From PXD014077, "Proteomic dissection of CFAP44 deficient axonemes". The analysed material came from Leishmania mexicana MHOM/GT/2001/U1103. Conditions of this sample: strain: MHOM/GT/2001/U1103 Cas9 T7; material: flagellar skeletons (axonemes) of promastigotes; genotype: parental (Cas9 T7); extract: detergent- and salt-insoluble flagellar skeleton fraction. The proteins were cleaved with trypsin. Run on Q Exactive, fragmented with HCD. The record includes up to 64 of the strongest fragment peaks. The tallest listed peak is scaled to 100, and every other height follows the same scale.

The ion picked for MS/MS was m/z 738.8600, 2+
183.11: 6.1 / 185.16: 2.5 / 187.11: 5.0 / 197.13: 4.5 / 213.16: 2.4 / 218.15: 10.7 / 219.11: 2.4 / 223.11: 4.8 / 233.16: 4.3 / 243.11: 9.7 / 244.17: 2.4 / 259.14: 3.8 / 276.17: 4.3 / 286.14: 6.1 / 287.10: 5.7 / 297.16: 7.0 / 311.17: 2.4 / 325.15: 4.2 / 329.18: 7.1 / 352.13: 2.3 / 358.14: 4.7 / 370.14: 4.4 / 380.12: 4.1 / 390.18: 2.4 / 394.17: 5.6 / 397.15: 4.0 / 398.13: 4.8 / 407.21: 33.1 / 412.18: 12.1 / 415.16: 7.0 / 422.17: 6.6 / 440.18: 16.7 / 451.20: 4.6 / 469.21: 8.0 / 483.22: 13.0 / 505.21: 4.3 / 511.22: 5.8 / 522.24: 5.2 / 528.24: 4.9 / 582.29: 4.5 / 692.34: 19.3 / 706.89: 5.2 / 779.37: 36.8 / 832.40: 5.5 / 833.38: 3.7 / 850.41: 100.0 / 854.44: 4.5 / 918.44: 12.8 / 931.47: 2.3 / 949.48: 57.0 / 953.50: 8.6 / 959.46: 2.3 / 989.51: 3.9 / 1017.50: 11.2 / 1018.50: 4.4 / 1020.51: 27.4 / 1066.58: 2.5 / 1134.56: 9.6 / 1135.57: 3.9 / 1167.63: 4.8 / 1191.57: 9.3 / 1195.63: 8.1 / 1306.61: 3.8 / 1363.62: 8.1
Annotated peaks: 276.17: y2, 407.21: y3, 522.24: y4, 692.34: y6, 779.37: y7, 850.41: y8, 949.48: y9, 1020.51: y10, 1134.56: y11, 1191.57: y12, 1306.61: y13, 1363.62: y14, 286.14: b3, 528.24: b6, 259.14: y2-17, 390.18: y3-17, 505.21: y4-17, 832.40: y8-18, 833.38: y8-17, 931.47: y9-18, 325.15: b4-18, 440.18: b5-17, 511.22: b6-17, 243.11: internal-GNA, 287.10: internal-N[Deamidated]GN, 329.18: internal-AVAS, 358.14: internal-N[Deamidated]GNA
Candidate: IGN[Deamidated]GNAVASGLDMTR
Estimated probability: 99%
Precursor error: +1.1 ppm
Matched intensity: 66%
Bonds covered: 12 of 14
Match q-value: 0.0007
From protein: Trichohyalin-plectin-homology domain-containing protein (LMXM_13_1110, E9APD5)
Protein positions: 14-28
Neutral mass: 1475.705 Da
Order taken from the database: G10-L11, T14-R15